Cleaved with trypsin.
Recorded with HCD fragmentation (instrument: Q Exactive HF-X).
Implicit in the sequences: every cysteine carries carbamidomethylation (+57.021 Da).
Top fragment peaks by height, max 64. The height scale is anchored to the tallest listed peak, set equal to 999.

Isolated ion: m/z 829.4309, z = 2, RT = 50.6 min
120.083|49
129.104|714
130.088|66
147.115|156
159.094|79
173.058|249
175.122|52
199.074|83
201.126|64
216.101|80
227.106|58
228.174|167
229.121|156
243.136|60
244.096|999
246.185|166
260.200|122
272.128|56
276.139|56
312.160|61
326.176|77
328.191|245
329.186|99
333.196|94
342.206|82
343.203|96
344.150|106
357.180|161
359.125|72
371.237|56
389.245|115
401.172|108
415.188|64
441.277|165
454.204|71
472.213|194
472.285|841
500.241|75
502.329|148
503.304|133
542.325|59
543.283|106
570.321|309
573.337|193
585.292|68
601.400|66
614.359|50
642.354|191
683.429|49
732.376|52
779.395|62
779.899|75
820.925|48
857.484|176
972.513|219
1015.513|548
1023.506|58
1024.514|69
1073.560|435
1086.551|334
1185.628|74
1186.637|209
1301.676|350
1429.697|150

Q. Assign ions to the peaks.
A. 147.115: y1 +K, 246.185: y2 +V, 472.285: y4 +PE, 573.337: y5 +T, 857.484: y8 +GNL, 972.513: y9 +D, 1073.560: y10 +T, 1186.637: y11 +L, 1301.676: y12 +D, 173.058: b2 +DG, 244.096: b3 +A, 357.180: b4 +I, 472.213: b5 +D, 585.292: b6 +L, 129.104: y1-H2O, 130.088: y1-NH3, 228.174: y2-H2O, 454.204: b5-H2O, 216.101: a3, 329.186: a4, 201.126: int ID-CO, 227.106: int PE, 229.121: int ID, 326.176: int PEV, 342.206: int IDL

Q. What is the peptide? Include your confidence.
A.
1. DGAIDLTDGNLTPEVK, probability 99%

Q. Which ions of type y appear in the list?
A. y1, y2, y4, y5, y8, y9, y10, y11 and y12.

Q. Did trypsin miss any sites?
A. No missed cleavages.